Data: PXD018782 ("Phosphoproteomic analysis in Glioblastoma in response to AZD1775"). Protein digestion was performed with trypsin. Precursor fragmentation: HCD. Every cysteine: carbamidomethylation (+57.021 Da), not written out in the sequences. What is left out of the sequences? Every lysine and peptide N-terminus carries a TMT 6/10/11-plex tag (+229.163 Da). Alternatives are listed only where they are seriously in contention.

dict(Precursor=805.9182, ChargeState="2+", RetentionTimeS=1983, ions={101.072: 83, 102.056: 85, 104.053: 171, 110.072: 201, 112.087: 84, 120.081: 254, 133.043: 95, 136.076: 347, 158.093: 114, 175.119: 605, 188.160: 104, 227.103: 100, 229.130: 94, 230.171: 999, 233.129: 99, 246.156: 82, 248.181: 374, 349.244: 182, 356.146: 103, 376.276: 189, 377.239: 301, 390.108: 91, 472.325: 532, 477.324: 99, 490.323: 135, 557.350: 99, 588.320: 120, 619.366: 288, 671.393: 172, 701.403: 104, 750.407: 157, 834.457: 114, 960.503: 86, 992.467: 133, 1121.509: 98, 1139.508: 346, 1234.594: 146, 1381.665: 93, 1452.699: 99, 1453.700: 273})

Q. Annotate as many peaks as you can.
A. 102.056 imm. E | 104.053 imm. M | 112.087 imm. R-17 | 120.081 imm. F | 133.043 imm. C(cam) | 158.093 y1-17 | 175.119 y1 | 229.130 y2-17 | 230.171 cleaved tag | 246.156 y2 | 349.244 a1 | 377.239 b1 | 390.108 CND internal | 472.325 y4 | 490.323 b2 | 619.366 b3 | 750.407 b4 | 992.467 y8 | 1121.509 y9 | 1139.508 b7 | 1234.594 y10

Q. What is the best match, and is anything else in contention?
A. FLEMCNDLLAR
Posterior probability: 0.99

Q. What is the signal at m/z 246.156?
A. Identity of m/z 246.156: y2 - the last 2 residues (AR), charge 1+.

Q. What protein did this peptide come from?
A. Heat shock 70 kDa protein 4 (HSPA4, P34932), residues 306 to 316.

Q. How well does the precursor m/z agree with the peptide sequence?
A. The calculated m/z is 805.9152, so the error is +3.7 ppm.

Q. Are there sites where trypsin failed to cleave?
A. Count: 0.